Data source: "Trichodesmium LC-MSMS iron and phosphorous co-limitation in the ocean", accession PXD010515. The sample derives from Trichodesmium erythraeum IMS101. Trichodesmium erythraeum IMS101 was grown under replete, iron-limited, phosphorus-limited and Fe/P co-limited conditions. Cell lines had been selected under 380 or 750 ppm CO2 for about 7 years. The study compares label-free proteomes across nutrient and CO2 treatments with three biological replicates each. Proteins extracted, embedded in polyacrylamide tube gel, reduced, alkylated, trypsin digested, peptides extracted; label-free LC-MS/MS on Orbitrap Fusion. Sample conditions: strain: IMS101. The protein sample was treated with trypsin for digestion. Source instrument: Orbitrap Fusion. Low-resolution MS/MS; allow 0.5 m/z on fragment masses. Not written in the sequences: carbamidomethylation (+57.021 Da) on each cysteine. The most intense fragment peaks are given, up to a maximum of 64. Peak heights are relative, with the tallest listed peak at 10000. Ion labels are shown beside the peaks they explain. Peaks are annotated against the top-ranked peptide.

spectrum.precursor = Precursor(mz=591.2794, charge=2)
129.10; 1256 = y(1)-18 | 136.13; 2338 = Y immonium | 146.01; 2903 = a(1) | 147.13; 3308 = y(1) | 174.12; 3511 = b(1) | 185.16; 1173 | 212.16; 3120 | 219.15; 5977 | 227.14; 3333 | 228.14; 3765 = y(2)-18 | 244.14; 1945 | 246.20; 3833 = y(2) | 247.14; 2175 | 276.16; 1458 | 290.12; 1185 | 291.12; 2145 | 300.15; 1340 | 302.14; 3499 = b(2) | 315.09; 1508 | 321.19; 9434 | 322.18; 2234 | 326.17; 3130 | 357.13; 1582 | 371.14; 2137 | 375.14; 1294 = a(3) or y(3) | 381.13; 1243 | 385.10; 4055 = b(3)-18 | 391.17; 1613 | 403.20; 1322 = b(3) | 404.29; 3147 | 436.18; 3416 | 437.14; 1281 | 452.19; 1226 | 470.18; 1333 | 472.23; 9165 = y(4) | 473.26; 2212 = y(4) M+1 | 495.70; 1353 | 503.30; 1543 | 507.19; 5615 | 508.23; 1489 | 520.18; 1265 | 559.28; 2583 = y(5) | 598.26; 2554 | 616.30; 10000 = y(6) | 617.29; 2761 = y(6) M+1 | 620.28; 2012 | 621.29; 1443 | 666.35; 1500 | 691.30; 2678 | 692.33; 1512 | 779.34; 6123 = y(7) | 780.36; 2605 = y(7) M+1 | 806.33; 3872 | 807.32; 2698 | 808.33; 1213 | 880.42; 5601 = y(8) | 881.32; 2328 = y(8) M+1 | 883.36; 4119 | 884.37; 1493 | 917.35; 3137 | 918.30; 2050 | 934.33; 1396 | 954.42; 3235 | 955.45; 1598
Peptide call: [+42.0106]-MQTYGSPEVK
ID confidence: almost certain, 99%
Chemical formula: C51H80N12O18S | Calculated monoisotopic mass: 1180.5434 Da | Matched intensity: 42% | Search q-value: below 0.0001 | Organism: Trichodesmium erythraeum | Precursor neutral mass: 1180.544 Da